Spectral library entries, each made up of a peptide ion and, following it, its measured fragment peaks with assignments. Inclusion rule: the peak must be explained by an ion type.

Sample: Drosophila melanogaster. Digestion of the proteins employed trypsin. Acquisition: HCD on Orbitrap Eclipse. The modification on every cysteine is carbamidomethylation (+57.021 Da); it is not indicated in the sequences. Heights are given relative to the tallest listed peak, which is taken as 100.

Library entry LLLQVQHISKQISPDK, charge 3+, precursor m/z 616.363
x=199.180 | I=100 | assignment=a2
x=227.175 | I=51 | assignment=b2
x=359.193 | I=45 | assignment=y3
x=446.225 | I=37 | assignment=y4
x=559.308 | I=10 | assignment=y5
x=576.822 | I=15 | assignment=y10^2
x=631.851 | I=9 | assignment=y11-18^2
x=632.340 | I=20 | assignment=y11-17^2
x=687.365 | I=11 | assignment=y6
x=690.385 | I=27 | assignment=y12^2
x=745.409 | I=14 | assignment=y13-18^2
x=745.903 | I=36 | assignment=y13-17^2
x=754.413 | I=25 | assignment=y13^2
x=802.441 | I=11 | assignment=y14-17^2
x=810.955 | I=89 | assignment=y14^2
x=867.497 | I=26 | assignment=y15^2
x=902.492 | I=38 | assignment=y8
x=1015.576 | I=26 | assignment=y9
x=1152.634 | I=26 | assignment=y10
Certainty: 0.99